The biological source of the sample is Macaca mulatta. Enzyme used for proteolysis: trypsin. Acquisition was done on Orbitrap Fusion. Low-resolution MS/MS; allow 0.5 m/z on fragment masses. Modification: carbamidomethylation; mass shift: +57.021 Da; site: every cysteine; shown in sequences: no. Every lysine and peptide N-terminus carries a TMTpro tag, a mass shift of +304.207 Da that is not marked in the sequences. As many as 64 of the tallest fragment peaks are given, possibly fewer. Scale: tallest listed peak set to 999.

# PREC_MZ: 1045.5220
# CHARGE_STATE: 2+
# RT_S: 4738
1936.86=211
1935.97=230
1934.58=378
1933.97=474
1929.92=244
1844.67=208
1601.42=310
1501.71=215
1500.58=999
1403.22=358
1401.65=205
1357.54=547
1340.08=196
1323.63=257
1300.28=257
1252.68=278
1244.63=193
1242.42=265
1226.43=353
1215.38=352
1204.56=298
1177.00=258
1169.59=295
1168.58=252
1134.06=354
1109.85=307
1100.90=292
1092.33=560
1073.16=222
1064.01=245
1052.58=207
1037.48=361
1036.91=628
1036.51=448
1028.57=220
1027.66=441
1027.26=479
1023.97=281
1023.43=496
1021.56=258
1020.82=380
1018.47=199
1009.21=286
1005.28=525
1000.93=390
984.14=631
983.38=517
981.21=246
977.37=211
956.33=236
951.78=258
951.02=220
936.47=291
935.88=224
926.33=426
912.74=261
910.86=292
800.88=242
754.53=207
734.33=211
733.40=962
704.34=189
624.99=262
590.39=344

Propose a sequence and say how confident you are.
TAINCSSGFDTCLIAR
Probability: 99%
Lower-ranked matches: none close

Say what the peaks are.
590.39: b3, 704.34: b4, 733.40: y6, 734.33: y6 iso1, 977.37: y8-H2O, 1021.56: b7-NH3, 1036.51: prec-H2O++, 1052.58: y9, 1226.43: y11, 1242.42: b9, 1357.54: b10, 1500.58: y13, 1501.71: y13 iso1, 1844.67: b14

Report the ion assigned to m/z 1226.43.
m/z 1226.43 is due to y11, that is, the last 11 residues (SSGFDTCLIAR), charge 1+.